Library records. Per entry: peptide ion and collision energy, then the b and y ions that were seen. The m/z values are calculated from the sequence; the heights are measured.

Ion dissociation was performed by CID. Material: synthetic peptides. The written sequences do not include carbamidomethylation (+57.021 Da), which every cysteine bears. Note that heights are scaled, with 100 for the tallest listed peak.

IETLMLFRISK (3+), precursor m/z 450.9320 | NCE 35
147.113 1 y1
234.145 1 y2
243.134 12 b2
325.703 1 y5++
344.182 1 b3
347.229 1 y3
382.245 1 y6++
447.765 1 y7++
457.266 1 b4
502.784 1 b8++
503.330 1 y4
504.307 4 y8++
554.831 100 y9++
559.326 1 b9++
588.306 1 b5
602.842 1 b10++
619.352 28 y10++
650.398 1 y5
701.390 1 b6
763.482 1 y6
848.459 1 b7
894.523 1 y7
1004.560 1 b8
1007.607 1 y8

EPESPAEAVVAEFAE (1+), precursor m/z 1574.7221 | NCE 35
540.230 1 b5
566.246 1 y5
611.267 10 b6
665.314 2 y6
740.310 2 b7
764.383 3 y7
811.347 7 b8
835.420 5 y8
910.415 23 b9
964.462 5 y9
1009.484 41 b10
1035.499 3 y10
1080.521 38 b11
1132.552 13 y11
1209.563 70 b12
1219.584 7 y12
1348.627 2 y13
1356.632 93 b13
1427.669 100 b14
1445.679 8 y14

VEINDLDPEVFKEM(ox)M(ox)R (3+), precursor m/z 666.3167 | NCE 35
229.118 9 b2
299.620 1 y4++
322.154 1 y2
342.202 3 b3
363.667 1 y5++
437.202 1 y6++
456.245 1 b4
469.190 1 y3
486.736 1 y7++
551.257 1 y8++
571.272 5 b5
598.232 1 y4
599.783 11 y9++
657.297 16 y10++
684.356 1 b6
700.359 1 b12++
713.839 19 y11++
726.327 1 y5
764.880 1 b13++
771.352 18 y12++
799.383 2 b7
828.374 54 y13++
838.398 1 b14++
873.396 1 y6
884.916 100 y14++
896.436 1 b8
949.437 6 y15++
972.464 1 y7
1025.479 1 b9
1124.547 1 b10
1198.559 1 y9
1271.615 1 b11
1313.586 1 y10

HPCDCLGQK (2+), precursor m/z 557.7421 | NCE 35
223.142 5 y4++
235.119 37 b2
303.157 5 y5++
332.193 22 y3
335.607 2 b5++
445.277 4 y4
484.689 14 b8++
489.213 100 y8++
670.207 6 b5
783.291 3 b6
880.365 49 y7
968.371 5 b8
977.418 29 y8

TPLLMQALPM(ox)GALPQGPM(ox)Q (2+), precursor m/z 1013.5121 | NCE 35
294.112 1 y2
312.192 1 b3
391.165 3 y3
425.276 1 b4
448.186 8 y4
556.316 1 b5
576.245 1 y5
673.297 100 y6
684.375 1 b6
755.412 6 b7
786.381 18 y7
857.419 2 y8
868.496 44 b8
914.440 3 y9
965.549 1 b9
1061.475 1 y10
1112.584 3 b10
1158.528 77 y11
1169.606 1 b11
1240.643 15 b12
1271.612 7 y12
1342.649 2 y13
1353.727 87 b13
1450.780 1 b14
1470.708 2 y14
1578.838 7 b15
1601.748 1 y15
1635.860 2 b16
1714.833 1 y16
1732.912 1 b17
1827.917 1 y17
1879.948 1 b18

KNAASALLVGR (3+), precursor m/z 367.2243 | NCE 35
122.076 1 b2++
166.108 3 y3++
175.119 2 y1
193.113 1 b4++
222.650 28 y4++
232.140 50 y2
236.629 1 b5++
243.145 1 b2
272.148 2 b6++
279.192 15 y5++
314.182 1 b3
314.711 17 y6++
328.690 40 b7++
331.209 91 y3
358.227 16 y7++
385.219 100 b4
385.232 100 b8++
429.264 1 y9++
434.766 52 b9++
444.293 61 y4
463.277 3 b10++
472.251 3 b5
486.285 1 y10++
543.289 30 b6
557.377 5 y5
628.414 1 y6
656.373 40 b7
715.446 1 y7
769.457 9 b8
786.483 1 y8
868.525 1 b9

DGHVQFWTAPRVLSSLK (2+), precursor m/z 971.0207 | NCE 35
310.115 7 b3
347.229 8 y3
409.183 9 b4
434.261 4 y4
450.287 1 y8++
486.222 2 b8++
536.330 1 y10++
537.242 9 b5
547.345 2 y5
570.267 1 b10++
629.369 2 y11++
646.413 3 y6
648.318 2 b11++
684.310 19 b6
702.904 1 y12++
754.394 7 b13++
766.933 7 y13++
797.910 7 b14++
802.515 2 y7
816.467 7 y14++
841.426 9 b15++
870.389 16 b7
884.996 13 y15++
897.968 13 b16++
899.567 36 y8
913.507 100 y16++
971.437 1 b8
1042.474 13 b9
1071.652 21 y10
1139.527 1 b10
1257.731 26 y11
1295.628 4 b11
1394.696 2 b12
1404.800 18 y12
1507.781 6 b13
1532.858 16 y13
1594.812 3 b14
1631.927 4 y14
1681.844 1 b15
1768.986 3 y15
1794.929 2 b16

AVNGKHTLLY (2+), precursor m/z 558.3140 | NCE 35
171.113 3 b2
182.081 12 y1
285.156 2 b3
295.165 21 y2
304.169 1 b6++
342.177 1 b4
408.249 2 y3
411.235 18 b8++
416.240 2 y7++
467.777 100 b9++
470.272 3 b5
473.261 42 y8++
509.297 3 y4
522.795 11 y9++
607.331 3 b6
646.356 4 y5
708.379 6 b7
774.451 2 y6
821.463 29 b8
831.472 7 y7
934.547 9 b9
945.515 12 y8